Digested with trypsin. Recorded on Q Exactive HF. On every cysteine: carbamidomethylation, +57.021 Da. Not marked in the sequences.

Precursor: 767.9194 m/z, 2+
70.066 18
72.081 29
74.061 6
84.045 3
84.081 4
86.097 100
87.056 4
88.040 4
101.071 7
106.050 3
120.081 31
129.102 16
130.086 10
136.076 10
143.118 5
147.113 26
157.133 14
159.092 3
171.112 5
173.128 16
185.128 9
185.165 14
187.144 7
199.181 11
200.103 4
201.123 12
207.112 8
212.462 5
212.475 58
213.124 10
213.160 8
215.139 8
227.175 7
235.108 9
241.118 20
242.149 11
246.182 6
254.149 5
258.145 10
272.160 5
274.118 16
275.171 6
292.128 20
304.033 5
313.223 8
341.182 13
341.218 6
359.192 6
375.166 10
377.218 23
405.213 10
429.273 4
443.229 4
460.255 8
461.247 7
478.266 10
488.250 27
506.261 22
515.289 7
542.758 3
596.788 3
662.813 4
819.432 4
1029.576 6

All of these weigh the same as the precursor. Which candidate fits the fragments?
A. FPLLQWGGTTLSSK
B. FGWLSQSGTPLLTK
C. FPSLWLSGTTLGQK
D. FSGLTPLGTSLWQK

D (FSGLTPLGTSLWQK).

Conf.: confident, 99%
Interpreted peaks: imm(P) (70.07); imm(T) (74.06); imm(Q-NH3) (84.05); imm(K-NH3) (84.08); imm(L/I) (86.10); imm(Q) (101.07); imm(F) (120.08); y1-H2O (129.10); y1-NH3 (130.09); int GL-CO (143.12); y1 (147.11); imm(W) (159.09); int GL (171.11); int SL-CO (173.13); int LT-CO (187.14); int SL (201.12); a2 (207.11); int LT (215.14); b2 (235.11); int GLT-H2O (254.15); y2-NH3 (258.15); int GLT (272.16); b3-H2O (274.12); y2 (275.17); b3 (292.13); int SGLT (359.19); a4 (377.22); b4 (405.21); y3 (461.25); a5 (478.27); b5-H2O (488.25); b5 (506.26); y9^2 (515.29); y7 (819.43); y9 (1029.58)